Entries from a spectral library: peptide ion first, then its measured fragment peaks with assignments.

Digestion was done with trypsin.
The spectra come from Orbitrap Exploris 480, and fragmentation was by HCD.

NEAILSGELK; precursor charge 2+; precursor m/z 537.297
102.055  11 imm. E
104.053  3
120.081  4
129.102  11 y1-H2O
130.087  3 y1-NH3
147.113  7 y1
148.061  3
157.061  4
171.077  4
181.061  5
185.056  6
198.088  3
199.072  13
203.122  5
215.139  5 EL-CO internal
216.098  44 a2
226.083  19 b2-H2O
227.067  4 b2-NH3
243.135  11 EL internal
244.093  76 b2
256.093  3 SGE-H2O internal
260.197  15 y2
274.103  5 SGE internal
277.122  3
281.080  7
287.136  3 a3
295.129  21
296.162  3
297.119  5 b3-H2O
298.104  8 b3-NH3
315.130  58 b3
324.157  3
369.177  3
380.667  3
383.197  3
387.188  10 LSGE internal
389.241  3 y3
390.211  3
411.191  3 b4-NH3
416.184  3
423.222  3
424.221  5
428.214  8 b4
446.261  14 y4
457.755  3
458.227  3
485.268  10
500.274  6
509.311  3
515.283  3 y5-H2O
519.290  4
520.274  8
528.786  4 prec-NH3++
533.293  52 y5
571.313  6
628.375  5
646.378  96 y6
684.394  3
704.350  4
759.462  63 y7
817.430  5
830.500  100 y8
959.552  4
969.527  22
Reliability: 99%